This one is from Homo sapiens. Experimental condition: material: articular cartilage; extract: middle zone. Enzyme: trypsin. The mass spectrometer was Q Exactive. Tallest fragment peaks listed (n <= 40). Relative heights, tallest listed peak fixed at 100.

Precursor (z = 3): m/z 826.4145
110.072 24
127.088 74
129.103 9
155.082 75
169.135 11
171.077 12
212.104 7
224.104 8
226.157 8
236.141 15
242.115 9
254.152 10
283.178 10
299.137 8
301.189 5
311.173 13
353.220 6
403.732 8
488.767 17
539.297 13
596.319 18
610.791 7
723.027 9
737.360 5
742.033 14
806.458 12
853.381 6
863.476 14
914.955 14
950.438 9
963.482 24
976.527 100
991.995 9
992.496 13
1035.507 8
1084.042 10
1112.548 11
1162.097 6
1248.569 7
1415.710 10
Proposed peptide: GPVGPSGPP(ox)GKDGTSGHP(ox)GPIGPP(ox)GPR
Confidence: 0.65
Identified fragments:
539.297: y5
596.319: y6
806.458: y8
403.732: y8(2+)
863.476: y9
976.527: y10
488.767: y10(2+)
1415.710: y15
914.955: y19(2+)
963.482: y20(2+)
991.995: y21(2+)
1035.507: y22(2+)
1084.042: y23(2+)
1112.548: y24(2+)
742.033: y24(3+)
155.082: b2
254.152: b3
311.173: b4
236.141: b3-18
127.088: a2
226.157: a3
283.178: a4
171.077: internal-P(ox)G
224.104: internal-GPS-18
242.115: internal-GPS
299.137: internal-GPSG
110.072: imm(H)
992.496: y21(2+) 13C